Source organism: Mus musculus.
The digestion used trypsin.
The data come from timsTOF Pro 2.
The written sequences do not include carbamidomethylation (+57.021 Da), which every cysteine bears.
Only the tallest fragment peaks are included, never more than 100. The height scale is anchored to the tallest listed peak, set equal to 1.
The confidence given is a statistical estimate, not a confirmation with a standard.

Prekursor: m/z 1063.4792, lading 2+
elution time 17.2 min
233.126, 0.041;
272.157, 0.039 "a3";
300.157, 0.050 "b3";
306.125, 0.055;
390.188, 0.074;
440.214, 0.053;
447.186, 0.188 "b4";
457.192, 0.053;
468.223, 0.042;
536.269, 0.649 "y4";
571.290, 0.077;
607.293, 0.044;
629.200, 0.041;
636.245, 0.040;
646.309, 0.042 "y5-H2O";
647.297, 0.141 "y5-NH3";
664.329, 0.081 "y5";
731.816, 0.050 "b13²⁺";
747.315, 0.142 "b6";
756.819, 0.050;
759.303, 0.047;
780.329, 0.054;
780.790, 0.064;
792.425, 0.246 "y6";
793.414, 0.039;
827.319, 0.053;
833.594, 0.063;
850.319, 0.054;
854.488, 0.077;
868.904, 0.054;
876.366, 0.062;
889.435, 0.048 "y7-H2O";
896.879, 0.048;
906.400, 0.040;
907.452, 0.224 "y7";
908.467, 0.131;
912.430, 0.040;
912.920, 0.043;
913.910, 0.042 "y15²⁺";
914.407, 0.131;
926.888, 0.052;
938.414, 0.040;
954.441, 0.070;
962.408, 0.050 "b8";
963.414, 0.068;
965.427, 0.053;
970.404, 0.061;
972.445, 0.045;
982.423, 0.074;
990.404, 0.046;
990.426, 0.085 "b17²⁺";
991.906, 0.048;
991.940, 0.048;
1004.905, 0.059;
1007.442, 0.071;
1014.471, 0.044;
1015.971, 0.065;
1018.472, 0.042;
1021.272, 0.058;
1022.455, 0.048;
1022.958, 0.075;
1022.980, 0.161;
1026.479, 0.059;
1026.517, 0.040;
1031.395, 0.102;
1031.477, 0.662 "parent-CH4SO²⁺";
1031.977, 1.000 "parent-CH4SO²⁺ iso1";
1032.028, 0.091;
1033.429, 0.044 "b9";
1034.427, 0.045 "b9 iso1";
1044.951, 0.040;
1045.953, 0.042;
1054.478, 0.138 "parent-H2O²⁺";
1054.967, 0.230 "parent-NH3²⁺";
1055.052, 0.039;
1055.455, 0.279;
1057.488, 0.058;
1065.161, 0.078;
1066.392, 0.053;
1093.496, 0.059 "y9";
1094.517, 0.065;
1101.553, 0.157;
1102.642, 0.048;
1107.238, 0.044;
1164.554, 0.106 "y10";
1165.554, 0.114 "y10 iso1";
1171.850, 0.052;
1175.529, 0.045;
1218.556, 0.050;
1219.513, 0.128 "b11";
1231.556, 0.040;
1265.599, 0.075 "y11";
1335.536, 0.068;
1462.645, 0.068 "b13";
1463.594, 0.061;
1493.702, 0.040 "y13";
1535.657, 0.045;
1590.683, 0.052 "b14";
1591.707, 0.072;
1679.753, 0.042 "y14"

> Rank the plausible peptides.
LGEM(ox)WNNTAADDKQPYEK
Match confidence: confident, 99%

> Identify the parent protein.
High mobility group protein B1 (Hmgb1, P63158), residues 129 to 146.